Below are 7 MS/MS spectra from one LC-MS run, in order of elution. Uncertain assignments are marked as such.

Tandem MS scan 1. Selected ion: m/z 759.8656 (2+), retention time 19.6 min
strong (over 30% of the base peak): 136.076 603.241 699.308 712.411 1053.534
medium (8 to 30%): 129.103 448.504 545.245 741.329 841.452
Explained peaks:
mz,ion
136.076,imm Y
712.411,y6
1053.534,y9
841.452,y7
545.245,b5-H2O
Assignment: TSYNPDEPPK[Carbamidomethyl]TGR, 35%

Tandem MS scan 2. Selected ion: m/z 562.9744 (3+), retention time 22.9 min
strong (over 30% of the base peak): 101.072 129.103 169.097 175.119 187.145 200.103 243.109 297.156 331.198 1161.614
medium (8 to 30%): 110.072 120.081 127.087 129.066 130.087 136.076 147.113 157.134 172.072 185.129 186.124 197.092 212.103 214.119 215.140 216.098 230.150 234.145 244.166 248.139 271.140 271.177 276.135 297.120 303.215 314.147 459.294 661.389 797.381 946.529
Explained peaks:
mz,ion
129.103,y1-H2O
331.198,y3
101.072,imm Q
200.103,int. GAA
243.109,int. NGA
1161.614,y11
314.147,int. NGAA
214.119,b2
661.389,y6
271.140,b3
147.113,y1
197.092,b2-NH3
130.087,y1-NH3
230.150,y4^2
946.529,y9
234.145,y2
186.124,a2
459.294,y4
Assignment: VNGAAISQGVQ[Deamidated]TTKPSK, 90%; alternatively VNGAAISQ[Deamidated]GVQTTKPSK, 5%
Modifications: deamidation on Q11
Molecular formula: C71H123N21O26
Explained intensity: 53%
Backbone bonds with an ion: 9 of 16
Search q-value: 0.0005
Protein: Immmunoglobulin lambda light chain variable region (IGL, A0A0A1E6L5)
Residues: 174-190
Taxon: Equus caballus

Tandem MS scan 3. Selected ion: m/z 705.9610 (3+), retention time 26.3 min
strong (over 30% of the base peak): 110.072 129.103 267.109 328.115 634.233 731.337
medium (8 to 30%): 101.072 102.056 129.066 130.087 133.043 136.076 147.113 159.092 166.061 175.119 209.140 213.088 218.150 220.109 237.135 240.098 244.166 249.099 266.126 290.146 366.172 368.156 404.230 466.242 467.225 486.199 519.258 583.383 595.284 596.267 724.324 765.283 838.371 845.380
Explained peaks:
mz,ion
110.072,imm H
731.337,y6
267.109,b2
328.115,int. PDD
129.103,y1-H2O
101.072,imm Q
147.113,y1
133.043,imm C(cam)
218.150,y2
404.230,y3
724.324,b6
249.099,b2-H2O
596.267,b5
519.258,y4
467.225,b4
845.380,y7
102.056,imm E
130.087,y1-NH3
213.088,int. PD
159.092,imm W
366.172,y6^2
368.156,b3
838.371,b7
Assignment: HQ[Deamidated]TVEQNTDGC[Carbamidomethyl]NPDDWAK, 60%; alternatively HQTVEQ[Deamidated]NTDGC[Carbamidomethyl]NPDDWAK, 30%; alternatively HQTVEQN[Deamidated]TDGC[Carbamidomethyl]NPDDWAK, 5%
Protein: Serotransferrin (TF, A0A5F5PPA5)
Residues: 566-583
Taxon: Equus caballus

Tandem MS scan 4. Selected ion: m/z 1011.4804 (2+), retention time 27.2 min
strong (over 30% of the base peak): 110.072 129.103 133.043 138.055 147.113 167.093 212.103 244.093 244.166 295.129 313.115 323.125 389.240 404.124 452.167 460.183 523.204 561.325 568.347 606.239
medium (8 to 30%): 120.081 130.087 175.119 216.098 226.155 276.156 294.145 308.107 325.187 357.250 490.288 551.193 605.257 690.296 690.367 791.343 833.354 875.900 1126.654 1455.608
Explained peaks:
mz,ion
244.166,y2
404.124,b3
133.043,imm C(cam)
568.347,y5
244.093,b2
129.103,y1-H2O
147.113,y1
110.072,imm H
216.098,a2
226.155,y2-H2O
325.187,int. PNL
551.193,b4
833.354,b13^2
357.250,y3
120.081,imm F
130.087,y1-NH3
Assignment: NEC[Carbamidomethyl]FLTH[Carbamidomethyl]KDDHPNLPK, 15%; alternatively NEC[Carbamidomethyl]FLTHKDDH[Carbamidomethyl]PNLPK, 15%; alternatively NEC[Carbamidomethyl]FLTHK[Carbamidomethyl]DDHPNLPK, 5%

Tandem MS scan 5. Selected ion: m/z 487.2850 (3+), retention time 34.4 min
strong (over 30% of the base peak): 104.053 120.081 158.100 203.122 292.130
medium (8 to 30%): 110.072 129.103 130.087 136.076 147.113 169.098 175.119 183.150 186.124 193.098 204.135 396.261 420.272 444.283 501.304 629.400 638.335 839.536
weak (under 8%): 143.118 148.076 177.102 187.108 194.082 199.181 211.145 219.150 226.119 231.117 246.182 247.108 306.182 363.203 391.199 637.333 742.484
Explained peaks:
mz,ion
120.081,imm F
203.122,a2
104.053,imm M
292.130,int. SGF
839.536,y7
129.103,y1-H2O
444.283,y4
169.098,int. VS-H2O
420.272,y7^2
147.113,y1
629.400,y5
396.261,int. PLK[Carbamidomethyl]
130.087,y1-NH3
183.150,int. PL-CO
231.117,b2
246.182,y2
211.145,int. PL
391.199,int. VSGF
742.484,y6
187.108,int. VS
Assignment: MVSGFVPLK[Carbamidomethyl]PTVK, 75%

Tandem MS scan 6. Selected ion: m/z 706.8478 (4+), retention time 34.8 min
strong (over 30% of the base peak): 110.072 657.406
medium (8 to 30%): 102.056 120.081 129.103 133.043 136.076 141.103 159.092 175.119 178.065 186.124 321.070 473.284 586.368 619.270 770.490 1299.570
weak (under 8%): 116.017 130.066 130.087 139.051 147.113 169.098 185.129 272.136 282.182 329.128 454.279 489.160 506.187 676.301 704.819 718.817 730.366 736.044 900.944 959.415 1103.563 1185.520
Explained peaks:
mz,ion
110.072,imm H
657.406,y6
770.490,y7
586.368,y5
175.119,y1
133.043,a1
321.070,b2
619.270,b4
473.284,y4
102.056,imm E
959.415,b15^2
736.044,y19^3
1103.563,y19^2
506.187,b3
454.279,y8^2
489.160,b3-NH3
272.136,y2-NH3
185.129,int. LA
Assignment: C[Carbamidomethyl]C[Carbamidomethyl]K[Carbamidomethyl]LPESERLPC[Carbamidomethyl]SENHLALALNR, 30%; alternatively [Carbamidomethyl]-C[Carbamidomethyl]C[Carbamidomethyl]KLPESERLPC[Carbamidomethyl]SENHLALALNR, 10%

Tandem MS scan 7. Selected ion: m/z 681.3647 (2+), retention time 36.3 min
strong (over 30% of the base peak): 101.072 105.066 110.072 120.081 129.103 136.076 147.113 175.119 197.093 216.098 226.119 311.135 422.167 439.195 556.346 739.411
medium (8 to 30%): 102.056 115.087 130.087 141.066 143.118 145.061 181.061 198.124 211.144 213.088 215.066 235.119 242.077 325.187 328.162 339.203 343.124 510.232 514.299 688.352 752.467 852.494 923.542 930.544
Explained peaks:
mz,ion
739.411,y6
197.093,b2
439.195,b4
175.119,y1
311.135,b3
101.072,imm Q
422.167,b4-NH3
339.203,int. LPQ
510.232,b5
514.299,y4
102.056,imm E
852.494,y7
Assignment: VN[Ammonia-loss]NQALPQPIER, 55%; alternatively VNNQ[Ammonia-loss]ALPQPIER, 15%

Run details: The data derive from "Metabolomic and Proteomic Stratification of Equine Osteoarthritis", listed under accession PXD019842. Taxonomy: Equus caballus. Conditions of this sample: material: synovial fluid; extract: native (no depletion). Digestion: trypsin. Data acquired on Q Exactive.